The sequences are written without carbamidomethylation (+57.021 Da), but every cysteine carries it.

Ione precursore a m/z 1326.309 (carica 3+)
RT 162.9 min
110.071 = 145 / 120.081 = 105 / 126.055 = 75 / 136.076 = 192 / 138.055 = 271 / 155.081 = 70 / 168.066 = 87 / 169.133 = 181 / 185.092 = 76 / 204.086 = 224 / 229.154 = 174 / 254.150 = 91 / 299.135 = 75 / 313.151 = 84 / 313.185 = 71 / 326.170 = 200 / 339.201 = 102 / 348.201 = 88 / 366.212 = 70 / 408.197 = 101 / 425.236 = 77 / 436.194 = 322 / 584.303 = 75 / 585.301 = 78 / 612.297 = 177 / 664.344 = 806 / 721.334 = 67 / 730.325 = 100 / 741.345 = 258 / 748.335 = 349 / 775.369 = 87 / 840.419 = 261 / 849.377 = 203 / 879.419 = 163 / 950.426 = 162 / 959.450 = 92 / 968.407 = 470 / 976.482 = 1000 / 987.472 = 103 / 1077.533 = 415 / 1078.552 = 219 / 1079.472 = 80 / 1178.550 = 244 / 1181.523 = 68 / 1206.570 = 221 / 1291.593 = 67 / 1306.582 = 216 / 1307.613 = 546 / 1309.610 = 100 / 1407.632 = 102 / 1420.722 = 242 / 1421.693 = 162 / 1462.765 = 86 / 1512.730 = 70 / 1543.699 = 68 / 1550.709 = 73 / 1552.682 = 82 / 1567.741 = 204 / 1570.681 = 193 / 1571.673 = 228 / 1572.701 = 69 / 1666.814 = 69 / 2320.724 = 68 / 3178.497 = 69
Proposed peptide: GIGEWHCQPLQTYPSSSGPVEVFITETPSQPNSHPI (90%)
Protein's organism: Homo sapiens
Observed mass: 3975.905 Da
Order taken from the database: G1-Q8, P9-L10, P14-E21, V22-F23, S29-Q30, P31-S33, P35-I36
Assignments:
| m/z | ion |
|---|---|
| 110.07 | H immonium |
| 120.08 | F immonium |
| 136.08 | Y immonium |
| 155.08 | internal GP |
| 185.09 | internal PS |
| 229.15 | y2 |
| 254.15 | internal GPV |
| 299.14 | internal PNS |
| 313.15 | internal PSQ |
| 326.17 | internal PVE |
| 339.20 | internal QPL |
| 348.20 | y3-H2O |
| 366.21 | y3 |
| 425.24 | internal PVEV |
| 436.19 | internal PNSH |
| 664.34 | y6 |
| 775.37 | y7-NH3 |
| 879.42 | y8 |
| 959.45 | y9-NH3 |
| 968.41 | b8 |
| 976.48 | y9 |
| 1077.53 | y10 |
| 1178.55 | b10 |
| 1206.57 | y11 |
| 1306.58 | b11 |
| 1307.61 | y12 |
| 1407.63 | b12 |
| 1420.72 | y13 |
| 1552.68 | b13-H2O |
| 1570.68 | b13 |
| 1571.67 | b13 isotope |
| 1666.81 | y15 |

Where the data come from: The sample was taken from Homo sapiens. Sample conditions: material: breast tumour tissue (FFPE) spiked with super-SILAC mix. Fragmentation mode: HCD.